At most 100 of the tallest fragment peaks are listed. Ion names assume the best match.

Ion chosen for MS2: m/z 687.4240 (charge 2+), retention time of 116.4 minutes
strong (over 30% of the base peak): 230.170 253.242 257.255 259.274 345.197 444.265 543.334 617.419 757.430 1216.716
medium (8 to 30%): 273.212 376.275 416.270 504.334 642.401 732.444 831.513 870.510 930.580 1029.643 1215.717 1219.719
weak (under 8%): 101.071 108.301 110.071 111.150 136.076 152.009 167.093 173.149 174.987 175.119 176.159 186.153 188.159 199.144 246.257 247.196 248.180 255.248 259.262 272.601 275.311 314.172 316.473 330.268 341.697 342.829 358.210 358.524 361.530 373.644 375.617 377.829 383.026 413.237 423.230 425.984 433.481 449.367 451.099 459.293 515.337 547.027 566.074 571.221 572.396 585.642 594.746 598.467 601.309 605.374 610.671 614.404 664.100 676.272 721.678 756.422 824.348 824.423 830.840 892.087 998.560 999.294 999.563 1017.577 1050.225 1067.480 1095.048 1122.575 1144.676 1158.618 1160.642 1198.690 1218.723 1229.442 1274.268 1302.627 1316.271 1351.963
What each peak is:
m/z 376.275: y1 +K[TMT6plex]
m/z 504.334: y2 +Q
m/z 617.419: y3 +I
m/z 732.444: y4 +D
m/z 831.513: y5 +V
m/z 930.580: y6 +V
m/z 1029.643: y7 +V
m/z 345.197: b1 +[TMT6plex]-D
m/z 444.265: b2 +V
m/z 543.334: b3 +V
m/z 642.401: b4 +V
m/z 757.430: b5 +D
m/z 870.510: b6 +I
m/z 358.210: y4-NH3 2+
m/z 416.270: a2
m/z 614.404: a4
m/z 199.144: internal VV
m/z 314.172: internal VVD
m/z 413.237: internal VVVD
m/z 101.071: Imm-Q
m/z 230.170: whole tag
Peptide: [TMT6plex]-DVVVDIQK[TMT6plex], probability 99%
Formula: C56[13C]8H110N12[15N]2O18; Theoretical neutral mass: 1372.8332 Da; Precursor error: +0.2 ppm; Explained intensity: 46%; From protein: Nuclear migration protein nudC (MGAL_10B074680, A0A8B6GXZ3); Protein positions: 199-206; Species: Mytilus galloprovincialis; Order not shown by the fragments: none

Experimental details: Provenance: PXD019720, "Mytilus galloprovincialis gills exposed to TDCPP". The sample was prepared from Mytilus galloprovincialis. Recorded for this sample: run type: fraction series; material: gills; mixed conditions: control, solvent control (acetone) and TDCPP 10 µg/L at 7 and 28 days; extract: high pH reversed-phase peptide fraction; fraction: fraction 4. Proteolysis: trypsin. The mass spectrometer was LTQ Orbitrap Elite.